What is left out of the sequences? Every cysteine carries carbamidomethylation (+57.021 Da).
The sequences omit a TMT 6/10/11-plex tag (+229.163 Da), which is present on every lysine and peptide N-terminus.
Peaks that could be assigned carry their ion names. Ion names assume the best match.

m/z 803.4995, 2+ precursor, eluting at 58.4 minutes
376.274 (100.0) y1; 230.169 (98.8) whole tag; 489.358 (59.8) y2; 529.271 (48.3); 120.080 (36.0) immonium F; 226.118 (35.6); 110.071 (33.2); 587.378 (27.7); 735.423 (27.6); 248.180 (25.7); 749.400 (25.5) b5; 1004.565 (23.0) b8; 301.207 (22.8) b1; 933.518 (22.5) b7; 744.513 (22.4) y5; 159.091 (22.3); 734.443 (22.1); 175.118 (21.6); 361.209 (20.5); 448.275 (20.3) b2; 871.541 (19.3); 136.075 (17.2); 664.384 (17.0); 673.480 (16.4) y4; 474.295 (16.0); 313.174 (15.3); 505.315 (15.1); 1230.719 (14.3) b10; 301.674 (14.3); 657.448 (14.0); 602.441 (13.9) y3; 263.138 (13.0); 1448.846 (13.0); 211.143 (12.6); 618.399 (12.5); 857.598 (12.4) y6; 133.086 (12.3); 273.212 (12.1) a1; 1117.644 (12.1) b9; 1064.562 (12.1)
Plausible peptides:
* AFATELAAILK, 0.90
Formula: C70[13C]8H130N14[15N]2O19
Mass error: -3.9 ppm
Backbone bonds with an ion: 8 of 10
Protein: Glutamate-1-semialdehyde 2,1-aminomutase (hemL, A0A6P1ZE28)
Residues: 329-339
Neutral mass: 1604.984 Da

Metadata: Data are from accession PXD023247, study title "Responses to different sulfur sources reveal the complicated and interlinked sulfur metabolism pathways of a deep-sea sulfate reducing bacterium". Material from Oceanidesulfovibrio marinus was analysed. Experimental condition: run type: fraction series; strain: CS1; material: cells. For digestion, trypsin was used. Tandem mass spectra were obtained on Q Exactive Plus by means of HCD fragmentation.